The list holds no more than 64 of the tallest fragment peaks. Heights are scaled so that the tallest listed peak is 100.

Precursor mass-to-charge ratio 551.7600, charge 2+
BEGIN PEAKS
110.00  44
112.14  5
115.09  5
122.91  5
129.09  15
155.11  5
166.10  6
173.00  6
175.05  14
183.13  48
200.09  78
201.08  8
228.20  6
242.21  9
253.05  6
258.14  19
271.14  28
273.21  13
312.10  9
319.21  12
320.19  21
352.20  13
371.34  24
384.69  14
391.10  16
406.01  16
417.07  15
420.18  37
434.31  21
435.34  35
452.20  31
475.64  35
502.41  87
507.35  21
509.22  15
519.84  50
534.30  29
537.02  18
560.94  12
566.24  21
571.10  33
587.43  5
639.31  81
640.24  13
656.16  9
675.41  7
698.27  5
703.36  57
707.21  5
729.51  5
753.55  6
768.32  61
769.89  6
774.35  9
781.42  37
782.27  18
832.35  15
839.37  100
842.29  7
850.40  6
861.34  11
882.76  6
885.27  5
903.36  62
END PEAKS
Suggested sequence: AQAEHMLM(ox)R
ID confidence: 0.90
Could also be: AQAEHM(ox)LMR (prob. 0.05)
Mods: oxidation on M8
Formula: C44H75N15O14S2
Precursor error: -0.4 ppm
Intensity explained: 38%
Cleavages seen: 7 of 8
Residues whose order the peaks leave open: A1-Q2
Ion assignments, taking the likeliest candidate: {"Imm-H": 110.00, "y1+": 175.05, "b2-NH3+": 183.13, "b2+": 200.09, "b3-H2O+": 253.05, "b3+": 271.14, "y5++": 352.20, "y3+": 435.34, "y7++": 452.20, "y8-H2O++": 507.35, "a5+": 509.22, "y4+": 566.24, "y5+": 703.36, "b7+": 781.42, "b7+ isotope": 782.27, "y6+": 832.35, "y7+": 903.36}

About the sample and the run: Proteins were proteolysed with trypsin. The peptides were measured on Orbitrap Fusion Lumos. Expect fragment mass errors of up to 0.5 m/z.